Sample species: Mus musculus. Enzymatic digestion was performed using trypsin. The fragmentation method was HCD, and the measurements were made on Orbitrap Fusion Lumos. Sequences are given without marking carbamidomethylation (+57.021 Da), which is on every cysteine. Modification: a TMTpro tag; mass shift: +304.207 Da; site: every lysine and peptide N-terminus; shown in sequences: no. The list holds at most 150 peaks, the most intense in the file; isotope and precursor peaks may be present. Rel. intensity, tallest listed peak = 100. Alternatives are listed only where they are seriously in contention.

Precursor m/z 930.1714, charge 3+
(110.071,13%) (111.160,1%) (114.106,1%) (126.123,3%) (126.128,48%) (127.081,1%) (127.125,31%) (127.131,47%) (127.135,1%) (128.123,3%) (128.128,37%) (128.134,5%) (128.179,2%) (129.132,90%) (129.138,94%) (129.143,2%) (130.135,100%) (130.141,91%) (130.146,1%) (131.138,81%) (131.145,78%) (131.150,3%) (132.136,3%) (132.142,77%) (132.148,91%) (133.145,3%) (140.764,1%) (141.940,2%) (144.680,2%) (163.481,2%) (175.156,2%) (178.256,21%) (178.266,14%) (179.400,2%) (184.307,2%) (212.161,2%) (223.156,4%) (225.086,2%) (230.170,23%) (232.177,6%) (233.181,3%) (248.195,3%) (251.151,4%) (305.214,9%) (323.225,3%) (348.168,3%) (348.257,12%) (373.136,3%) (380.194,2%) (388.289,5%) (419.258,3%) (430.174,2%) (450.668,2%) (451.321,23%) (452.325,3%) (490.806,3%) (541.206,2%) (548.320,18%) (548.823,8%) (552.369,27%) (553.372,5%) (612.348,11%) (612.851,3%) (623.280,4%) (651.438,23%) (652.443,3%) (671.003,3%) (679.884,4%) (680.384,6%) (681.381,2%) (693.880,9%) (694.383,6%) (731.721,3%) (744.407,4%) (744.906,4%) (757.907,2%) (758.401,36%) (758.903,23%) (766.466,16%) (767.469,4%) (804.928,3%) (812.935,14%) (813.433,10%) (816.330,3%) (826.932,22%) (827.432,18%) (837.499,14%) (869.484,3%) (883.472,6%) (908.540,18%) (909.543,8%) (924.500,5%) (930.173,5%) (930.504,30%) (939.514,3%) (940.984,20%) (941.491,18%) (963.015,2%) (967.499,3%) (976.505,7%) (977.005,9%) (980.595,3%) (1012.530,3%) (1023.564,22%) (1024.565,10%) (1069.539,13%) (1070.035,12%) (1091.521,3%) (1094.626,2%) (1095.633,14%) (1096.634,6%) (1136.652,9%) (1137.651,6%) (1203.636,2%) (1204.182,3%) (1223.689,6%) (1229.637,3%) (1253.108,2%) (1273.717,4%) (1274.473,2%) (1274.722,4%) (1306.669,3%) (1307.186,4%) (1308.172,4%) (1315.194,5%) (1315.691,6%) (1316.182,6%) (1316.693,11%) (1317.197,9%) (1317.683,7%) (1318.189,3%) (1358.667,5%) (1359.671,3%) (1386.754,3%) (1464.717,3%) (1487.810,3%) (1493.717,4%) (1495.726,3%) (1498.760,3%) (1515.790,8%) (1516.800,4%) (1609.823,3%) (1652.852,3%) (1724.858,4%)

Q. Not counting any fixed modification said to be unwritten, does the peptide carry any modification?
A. No modifications to list.

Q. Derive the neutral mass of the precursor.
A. The calculation (m/z − 1.00728) × 3 returns 2787.492 Da.

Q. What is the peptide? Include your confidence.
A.
- NKEDQYEHLDAADVTK (almost certain, 99%)

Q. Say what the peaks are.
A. 110.071 imm. H, 126.123 tag reporter, 126.128 tag reporter, 127.125 tag reporter, 127.131 tag reporter, 127.135 tag reporter, 128.123 tag reporter, 128.128 tag reporter, 128.134 tag reporter, 129.132 tag reporter, 129.138 tag reporter, 129.143 tag reporter, 130.135 tag reporter, 130.141 tag reporter, 130.146 tag reporter, 131.138 tag reporter, 131.145 tag reporter, 131.150 tag reporter, 132.136 tag reporter, 132.142 tag reporter, 132.148 tag reporter, 133.145 tag reporter, 223.156 int. HL-CO, 251.151 int. HL, 305.214 tag ion, 373.136 int. EDQ, 380.194 int. EHL, 419.258 b1, 430.174 int. YEH, 451.321 y1, 452.325 y1 13C, 490.806 b3 2+, 548.320 b4 2+, 548.823 b4 2+ 13C, 552.369 y2, 553.372 y2 13C, 612.348 b5 2+, 612.851 b5 2+ 13C, 651.438 y3, 652.443 y3 13C, 693.880 b6 2+, 694.383 b6 2+ 13C, 758.401 b7 2+, 758.903 b7 2+ 13C, 766.466 y4, 767.469 y4 13C, 826.932 b8 2+, 827.432 b8 2+ 13C, 837.499 y5, 883.472 b9 2+, 908.540 y6, 909.543 y6 13C, 924.500 prec-NH3 3+, 930.173 prec 3+, 940.984 b10 2+, 941.491 b10 2+ 13C, 967.499 b11-H2O 2+, 976.505 b11 2+, 977.005 b11 2+ 13C, 980.595 b3, 1023.564 y7, 1024.565 y7 13C, 1069.539 b13 2+, 1070.035 b13 2+ 13C, 1095.633 b4, 1096.634 b4 13C, 1136.652 y8, 1137.651 y8 13C, 1223.689 b5, 1273.717 y9, 1274.722 y9 13C, 1386.754 b6, 1487.810 a7, 1498.760 b7-NH3, 1515.790 b7, 1516.800 b7 13C, 1652.852 b8

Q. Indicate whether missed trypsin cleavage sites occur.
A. Cleavage did not occur after K2; the total is 1.

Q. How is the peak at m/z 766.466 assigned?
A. At m/z 766.466: y4, corresponding to the last 4 residues (DVTK), charge 1+.